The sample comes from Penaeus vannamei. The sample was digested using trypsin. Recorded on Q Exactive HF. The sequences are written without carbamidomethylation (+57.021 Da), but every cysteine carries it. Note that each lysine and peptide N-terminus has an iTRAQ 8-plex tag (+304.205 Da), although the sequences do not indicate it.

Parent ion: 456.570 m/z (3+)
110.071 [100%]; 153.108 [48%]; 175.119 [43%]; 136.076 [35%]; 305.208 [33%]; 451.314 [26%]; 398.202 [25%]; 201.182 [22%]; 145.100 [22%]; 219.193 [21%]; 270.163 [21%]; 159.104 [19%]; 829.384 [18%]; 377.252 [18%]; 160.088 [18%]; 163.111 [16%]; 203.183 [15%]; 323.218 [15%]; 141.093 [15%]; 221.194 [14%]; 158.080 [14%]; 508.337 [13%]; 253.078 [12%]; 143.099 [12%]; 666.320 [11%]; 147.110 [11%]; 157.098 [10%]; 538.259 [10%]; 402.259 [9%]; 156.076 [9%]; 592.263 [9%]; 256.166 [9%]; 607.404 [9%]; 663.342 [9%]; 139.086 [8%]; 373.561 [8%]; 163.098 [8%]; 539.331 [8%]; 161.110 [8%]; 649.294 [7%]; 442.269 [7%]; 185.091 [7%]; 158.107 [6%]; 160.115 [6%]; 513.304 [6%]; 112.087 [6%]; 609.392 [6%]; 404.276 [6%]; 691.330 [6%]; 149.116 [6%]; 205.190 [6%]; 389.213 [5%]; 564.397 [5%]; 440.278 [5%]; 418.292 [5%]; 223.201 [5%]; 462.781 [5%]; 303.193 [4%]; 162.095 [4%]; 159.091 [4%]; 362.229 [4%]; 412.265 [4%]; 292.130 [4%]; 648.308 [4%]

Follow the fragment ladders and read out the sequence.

For the precursor at m/z 456.570 in charge state 3+, the neutral mass is 1366.688 Da.

The y series is read from the C-terminus and starts from water plus a proton (19.018):
y1 175.119: +156.101 = R
y? 538.259: +363.140 = an unread stretch
y? 666.320: +128.061 = Q
y? 829.384: +163.064 = Y
Last y ion to whole peptide (MH+): 538.31 = a gap (could be A + Y, or F + S, or H + P, after taking off the terminal +304.21, in either order)

For the b series, read from the N-terminus and start from a proton (1.007):
b1 402.259: +401.252 = P with the terminal +304.21
b2 539.331: +137.072 = H

So far the sequence reads PHYQ[gap 363.140]R, with masses in place of the unread parts.

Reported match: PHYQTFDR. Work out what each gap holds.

363.140 = TFD (calculated 363.143)
Its calculated mass is 1366.694 Da, and the precursor gives 1366.688.

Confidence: 98%
Identified fragments: 110.071 -> Imm-H; 112.087 -> Imm-R-NH3; 136.076 -> Imm-Y; 175.119 -> y(1); 270.163 -> b(2)++; 402.259 -> b(1); 538.259 -> y(4); 539.331 -> b(2); 648.308 -> y(5)-H2O; 649.294 -> y(5)-NH3; 666.320 -> y(5); 829.384 -> y(6)